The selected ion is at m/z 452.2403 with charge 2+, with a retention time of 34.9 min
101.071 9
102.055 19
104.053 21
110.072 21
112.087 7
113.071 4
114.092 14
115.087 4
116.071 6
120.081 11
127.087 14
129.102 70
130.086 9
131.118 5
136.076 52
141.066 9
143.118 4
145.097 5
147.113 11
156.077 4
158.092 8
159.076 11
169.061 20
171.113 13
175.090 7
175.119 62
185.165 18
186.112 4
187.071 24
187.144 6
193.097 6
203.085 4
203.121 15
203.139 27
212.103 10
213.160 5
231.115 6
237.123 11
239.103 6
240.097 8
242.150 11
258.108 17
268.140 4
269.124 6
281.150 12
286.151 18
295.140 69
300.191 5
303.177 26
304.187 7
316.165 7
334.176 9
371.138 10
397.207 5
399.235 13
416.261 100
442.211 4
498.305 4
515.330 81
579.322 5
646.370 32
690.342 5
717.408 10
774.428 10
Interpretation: EQMVQIR
How sure: 50%
Lower-ranked matches: EQMVQLR - 50%
Leucine and isoleucine cannot be told apart here.
Assignments (first sequence):
* 175.12 = y1
* 416.26 = y3
* 515.33 = y4
* 646.37 = y5
* 774.43 = y6
* 258.11 = b2
* 158.09 = y1-NH3
* 399.24 = y3-NH3
* 498.31 = y4-NH3
* 240.10 = b2-H2O
* 371.14 = b3-H2O
* 102.06 = a1
* 101.07 = imm. Q
* 104.05 = imm. M
* 112.09 = imm. R-NH3

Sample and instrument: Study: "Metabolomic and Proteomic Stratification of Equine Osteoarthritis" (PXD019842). The analysed material came from Equus caballus. The digesting enzyme was trypsin. Instrument | Q Exactive.